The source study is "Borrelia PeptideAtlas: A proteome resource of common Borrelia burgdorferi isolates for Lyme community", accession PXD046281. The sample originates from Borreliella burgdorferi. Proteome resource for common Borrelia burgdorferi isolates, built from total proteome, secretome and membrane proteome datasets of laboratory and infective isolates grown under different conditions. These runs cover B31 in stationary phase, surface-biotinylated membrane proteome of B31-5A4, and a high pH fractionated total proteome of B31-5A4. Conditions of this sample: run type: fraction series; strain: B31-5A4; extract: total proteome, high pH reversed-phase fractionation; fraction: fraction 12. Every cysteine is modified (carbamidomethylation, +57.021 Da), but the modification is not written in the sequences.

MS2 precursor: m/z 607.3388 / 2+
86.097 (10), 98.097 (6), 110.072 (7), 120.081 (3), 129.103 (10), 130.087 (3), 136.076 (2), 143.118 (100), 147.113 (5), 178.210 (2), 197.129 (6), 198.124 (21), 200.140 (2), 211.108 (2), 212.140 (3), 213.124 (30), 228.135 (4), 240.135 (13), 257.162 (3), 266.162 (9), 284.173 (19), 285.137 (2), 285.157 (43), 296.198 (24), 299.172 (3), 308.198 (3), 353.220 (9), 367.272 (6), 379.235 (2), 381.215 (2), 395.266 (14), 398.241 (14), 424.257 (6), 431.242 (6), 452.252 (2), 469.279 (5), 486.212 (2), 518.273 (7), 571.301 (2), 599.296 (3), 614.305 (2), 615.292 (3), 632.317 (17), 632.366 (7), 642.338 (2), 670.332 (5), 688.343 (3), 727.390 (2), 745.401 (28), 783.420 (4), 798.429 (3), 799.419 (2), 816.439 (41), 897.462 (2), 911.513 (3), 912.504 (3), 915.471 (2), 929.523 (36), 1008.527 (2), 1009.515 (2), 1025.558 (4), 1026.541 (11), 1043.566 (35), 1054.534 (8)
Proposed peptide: none found